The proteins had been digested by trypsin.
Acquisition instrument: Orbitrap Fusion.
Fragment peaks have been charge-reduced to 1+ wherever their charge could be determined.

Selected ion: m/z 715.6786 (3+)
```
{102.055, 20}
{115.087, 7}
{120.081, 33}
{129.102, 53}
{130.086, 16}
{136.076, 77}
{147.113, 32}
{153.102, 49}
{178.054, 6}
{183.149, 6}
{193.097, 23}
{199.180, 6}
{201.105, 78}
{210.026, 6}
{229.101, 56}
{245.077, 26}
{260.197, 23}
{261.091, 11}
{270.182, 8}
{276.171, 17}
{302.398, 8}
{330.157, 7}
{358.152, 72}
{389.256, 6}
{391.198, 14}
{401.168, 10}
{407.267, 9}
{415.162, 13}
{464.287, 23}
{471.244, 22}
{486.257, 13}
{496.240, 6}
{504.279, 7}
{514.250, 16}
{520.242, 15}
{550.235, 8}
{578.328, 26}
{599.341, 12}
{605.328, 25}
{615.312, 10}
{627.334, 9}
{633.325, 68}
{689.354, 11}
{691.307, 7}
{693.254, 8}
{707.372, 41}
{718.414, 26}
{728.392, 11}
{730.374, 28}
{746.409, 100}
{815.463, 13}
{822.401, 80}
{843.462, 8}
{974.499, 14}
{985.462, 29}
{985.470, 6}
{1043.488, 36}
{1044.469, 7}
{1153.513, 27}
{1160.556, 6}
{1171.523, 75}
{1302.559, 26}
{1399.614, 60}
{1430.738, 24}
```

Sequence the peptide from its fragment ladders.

For precursor m/z 715.6786 and charge 3+: neutral mass 2144.014 Da.

Beginning at water plus a proton (19.018), read the y ions from the C-terminus:
y1 147.113: +128.095 = K
y2 260.197: +113.084 = L/I
y3 407.267: +147.070 = F
y4 464.287: +57.020 = G
y5 578.328: +114.041 = N
y6 707.372: +129.044 = E
y7 822.401: +115.029 = D
y8 985.462: +163.061 = Y
y 1171.523: +186.061 = a gap consistent with W, or A + D, or E + G
y 1302.559: +131.036 = M
y 1399.614: +97.055 = P
From the end of the y ladder to the whole peptide (MH+): 745.41 = an unresolved gap

b ions, from the N-terminus, starting at a proton (1.007):
b2 276.171: +275.164 = a gap consistent with F + K
b3 391.198: +115.027 = D
b4 520.242: +129.044 = E
b5 633.325: +113.083 = L/I
b6 746.409: +113.084 = L/I
b7 843.462: +97.053 = P
b8 974.499: +131.037 = M
b10 1160.556: +186.057 = a gap consistent with A + D, or E + G

Reading, N- to C-terminus: <gap 275.164>DELLPM<gap 186.057>YDENGFLK (unresolved stretches are given as masses). I and L are not distinguished.

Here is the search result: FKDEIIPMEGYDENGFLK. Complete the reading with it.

275.164 = FK (calculated 275.163)
186.057 = EG (calculated 186.064)
Its calculated mass is 2144.014 Da, and the precursor gives 2144.014.

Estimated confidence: 0.99
Marked peaks:
102.055  immonium E
120.081  immonium F
129.102  y1-H2O
130.086  y1-NH3
136.076  immonium Y
147.113  y1
201.105  int. PM-CO
229.101  int. PM
245.077  int. DE
260.197  y2
261.091  int. ME
276.171  b2
389.256  y3-H2O
391.198  b3
407.267  y3
415.162  int. PMEG
464.287  y4
471.244  int. DEII
486.257  int. KDEI
520.242  b4
578.328  y5
605.328  a5
615.312  b5-H2O
633.325  b5
689.354  y6-H2O
691.307  y12-H2O^2
693.254  int. PMEGYD
707.372  y6
718.414  a6
728.392  b6-H2O
746.409  b6
815.463  a7
822.401  y7
843.462  b7
974.499  b8
985.462  y8
1153.513  y10-H2O
1160.556  b10
1171.523  y10
1302.559  y11
1399.614  y12